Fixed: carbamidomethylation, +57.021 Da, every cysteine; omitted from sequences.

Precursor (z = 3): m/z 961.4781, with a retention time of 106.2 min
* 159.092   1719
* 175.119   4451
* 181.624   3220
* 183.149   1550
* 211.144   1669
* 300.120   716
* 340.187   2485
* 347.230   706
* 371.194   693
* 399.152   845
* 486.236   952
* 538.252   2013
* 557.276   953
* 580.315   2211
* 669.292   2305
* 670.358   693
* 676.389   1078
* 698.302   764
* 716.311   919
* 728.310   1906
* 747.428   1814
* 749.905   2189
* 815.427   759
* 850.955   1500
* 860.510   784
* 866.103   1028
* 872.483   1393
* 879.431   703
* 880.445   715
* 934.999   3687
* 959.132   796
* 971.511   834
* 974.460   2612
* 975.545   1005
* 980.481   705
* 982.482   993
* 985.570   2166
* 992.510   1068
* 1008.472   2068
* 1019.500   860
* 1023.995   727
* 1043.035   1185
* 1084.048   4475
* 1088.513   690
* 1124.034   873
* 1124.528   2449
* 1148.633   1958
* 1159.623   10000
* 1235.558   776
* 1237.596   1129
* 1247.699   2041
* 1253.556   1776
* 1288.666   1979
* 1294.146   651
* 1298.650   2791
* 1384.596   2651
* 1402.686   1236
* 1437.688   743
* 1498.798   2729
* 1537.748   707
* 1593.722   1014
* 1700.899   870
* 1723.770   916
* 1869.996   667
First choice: GALEESEPPDVEMPLEPSDIATDLSLK, 0.90
Modifications: none
Elemental formula: C124H200N28O48S
Calculated mass: 2881.3791 Da
Precursor error: +11.6 ppm
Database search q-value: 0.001
Observed mass: 2881.412 Da
Residues the ladder does not order: G1-E4, E5-E7, P8-E12, P14-L15, P17-S18, T22-L24, S25-K27
Ions assigned:
347.230: y3
676.389: y6
747.428: y7
860.510: y8
975.545: y9
1159.623: y11
580.315: y11++
1288.666: y12
1498.798: y14
749.905: y14++
815.427: y15++
1084.048: y20++
371.194: b4
716.311: b7
1253.556: b12
1384.596: b13
1723.770: b16
698.302: b7-H2O
300.120: internal-PSD
340.187: internal-PLE
538.252: internal-PPDVE
669.292: internal-PPDVEM

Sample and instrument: The sample analysed here came from Cricetulus griseus. Conditions of this sample: strain: CHO-K1GS (non-antibody producing); material: cell pellet; medium: CD FortiCHO with 4 mM L-glutamine; treatment: cycloheximide before harvest; dose: 100 µg/ml for 5 min; time: 96 h (exponential phase). Enzyme used for proteolysis: trypsin. Mass spectrometer: Orbitrap Eclipse. Fragmentation method: HCD.